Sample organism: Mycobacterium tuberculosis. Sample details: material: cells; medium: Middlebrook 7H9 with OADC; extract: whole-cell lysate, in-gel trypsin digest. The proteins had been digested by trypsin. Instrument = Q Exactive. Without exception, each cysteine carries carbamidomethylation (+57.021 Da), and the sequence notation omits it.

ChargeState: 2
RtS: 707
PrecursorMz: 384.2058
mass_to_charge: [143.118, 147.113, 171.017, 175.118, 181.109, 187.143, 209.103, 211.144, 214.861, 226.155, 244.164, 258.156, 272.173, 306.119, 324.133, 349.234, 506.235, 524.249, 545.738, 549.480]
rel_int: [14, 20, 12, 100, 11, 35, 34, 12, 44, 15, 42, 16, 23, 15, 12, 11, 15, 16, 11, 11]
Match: HADLSPK (99%)
Modified residues: none
Chemical formula: C33H54N10O11
Theoretical neutral mass: 766.3974 Da
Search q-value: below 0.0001
Taxon: Mycobacterium tuberculosis
Peak assignments: 147.113: y1, 244.164: y2, 209.103: b2, 324.133: b3, 524.249: b5, 226.155: y2-H2O, 306.119: b3-H2O, 506.235: b5-H2O, 181.109: a2